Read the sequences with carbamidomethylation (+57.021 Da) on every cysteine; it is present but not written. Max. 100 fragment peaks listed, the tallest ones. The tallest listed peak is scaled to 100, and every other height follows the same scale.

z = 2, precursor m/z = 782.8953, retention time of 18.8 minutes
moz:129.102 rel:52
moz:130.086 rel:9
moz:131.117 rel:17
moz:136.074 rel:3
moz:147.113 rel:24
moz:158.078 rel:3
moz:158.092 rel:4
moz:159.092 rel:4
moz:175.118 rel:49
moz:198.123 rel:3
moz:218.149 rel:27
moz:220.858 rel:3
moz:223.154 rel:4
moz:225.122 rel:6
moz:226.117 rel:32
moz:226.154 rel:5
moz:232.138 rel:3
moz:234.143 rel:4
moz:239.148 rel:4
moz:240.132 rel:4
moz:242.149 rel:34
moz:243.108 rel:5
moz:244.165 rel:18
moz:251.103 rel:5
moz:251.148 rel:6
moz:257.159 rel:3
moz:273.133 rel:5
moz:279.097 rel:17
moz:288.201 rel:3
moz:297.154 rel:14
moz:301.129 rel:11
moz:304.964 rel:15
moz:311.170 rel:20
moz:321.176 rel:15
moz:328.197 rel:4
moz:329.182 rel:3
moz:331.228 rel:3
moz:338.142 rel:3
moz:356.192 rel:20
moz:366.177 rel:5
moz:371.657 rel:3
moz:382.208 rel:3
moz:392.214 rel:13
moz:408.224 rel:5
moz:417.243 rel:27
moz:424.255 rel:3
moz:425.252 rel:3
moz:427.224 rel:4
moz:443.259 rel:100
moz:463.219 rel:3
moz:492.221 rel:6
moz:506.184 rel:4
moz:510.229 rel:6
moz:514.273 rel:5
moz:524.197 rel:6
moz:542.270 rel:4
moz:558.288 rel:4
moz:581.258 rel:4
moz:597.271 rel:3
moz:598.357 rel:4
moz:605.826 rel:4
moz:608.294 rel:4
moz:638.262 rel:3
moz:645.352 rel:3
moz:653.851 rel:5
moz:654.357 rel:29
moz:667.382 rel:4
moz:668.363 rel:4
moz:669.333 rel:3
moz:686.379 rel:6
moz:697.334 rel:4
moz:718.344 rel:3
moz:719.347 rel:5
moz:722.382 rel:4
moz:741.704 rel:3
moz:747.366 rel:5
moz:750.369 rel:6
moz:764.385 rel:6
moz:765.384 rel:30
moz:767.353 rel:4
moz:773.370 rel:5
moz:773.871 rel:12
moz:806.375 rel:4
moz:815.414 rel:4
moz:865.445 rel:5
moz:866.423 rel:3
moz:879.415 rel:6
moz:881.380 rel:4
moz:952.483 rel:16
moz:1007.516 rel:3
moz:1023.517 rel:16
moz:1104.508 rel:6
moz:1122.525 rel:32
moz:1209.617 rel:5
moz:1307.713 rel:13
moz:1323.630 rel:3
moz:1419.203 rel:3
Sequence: LQNWAHEKDPQAK - near certain
Mods: none
Chemical formula: C69H105N21O21
Theoretical neutral mass: 1563.7794 Da
Cleavages seen: 10 of 12
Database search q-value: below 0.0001
Taxon: Mus musculus
Neutral mass: 1563.776 Da
Peak annotations:
- y1, 147.113
- y2, 218.149
- y4, 443.259
- y5, 558.288
- y6, 686.379
- y7, 815.414
- y8, 952.483
- y9, 1023.517
- y10, 1209.617
- y11, 1323.630
- b2, 242.149
- b3, 356.192
- b4, 542.270
- b6, 750.369
- b7, 879.415
- b8, 1007.516
- b9, 1122.525
- y1-H2O, 129.102
- y1-NH3, 130.086
- y3-NH3, 329.182
- y4-H2O, 425.252
- y6-H2O, 668.363
- b2-NH3, 225.122
- b9-H2O, 1104.508
- a3, 328.197
- a4, 514.273
- internal PQA, 297.154
- internal AHE, 338.142
- internal HEKD, 510.229
- W immonium, 159.092

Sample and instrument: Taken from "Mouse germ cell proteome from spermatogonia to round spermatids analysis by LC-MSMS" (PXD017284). Biological source: Mus musculus. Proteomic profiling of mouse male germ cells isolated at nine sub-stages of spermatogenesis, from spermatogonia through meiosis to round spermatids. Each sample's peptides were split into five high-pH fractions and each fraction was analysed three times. Recorded for this sample: material: male germ cells; fraction: fraction 1. Protease used: trypsin. The mass spectrometer used was Q Exactive HF, with HCD as the fragmentation method.